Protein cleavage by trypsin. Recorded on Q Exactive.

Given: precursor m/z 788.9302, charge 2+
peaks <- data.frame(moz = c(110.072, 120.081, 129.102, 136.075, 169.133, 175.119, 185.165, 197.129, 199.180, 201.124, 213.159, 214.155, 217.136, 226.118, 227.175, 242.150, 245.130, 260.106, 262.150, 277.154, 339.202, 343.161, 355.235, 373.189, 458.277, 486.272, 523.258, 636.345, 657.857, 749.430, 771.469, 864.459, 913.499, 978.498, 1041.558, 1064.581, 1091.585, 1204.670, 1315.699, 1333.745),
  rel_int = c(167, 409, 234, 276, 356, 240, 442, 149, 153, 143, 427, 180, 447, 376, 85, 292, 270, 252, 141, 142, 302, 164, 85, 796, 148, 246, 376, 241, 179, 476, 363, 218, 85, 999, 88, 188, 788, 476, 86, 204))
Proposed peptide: LMQLINDLLNFSR
P(correct): 99%
Elemental formula: C70H117N19O20S; Explained intensity: 66%; Backbone bonds with an ion: 10 of 12; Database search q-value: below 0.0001; Measured neutral mass: 1575.846 Da; Residues whose order the peaks leave open: L1-M2, N10-F11
Labelled peaks:
120.081,immonium F
175.119,y(1)
199.180,internal LI-CO
214.155,internal QL-CO
217.136,a(2)
227.175,internal LI
242.150,internal QL
245.130,b(2)
260.106,internal MQ
262.150,y(2)
343.161,internal IND
355.235,internal QLI
373.189,b(3)
458.277,a(4)
486.272,b(4)
523.258,y(4)
636.345,y(5)
657.857,y(11)-H2O^2
749.430,y(6)
864.459,y(7)
978.498,y(8)
1091.585,y(9)
1204.670,y(10)
1315.699,b(11)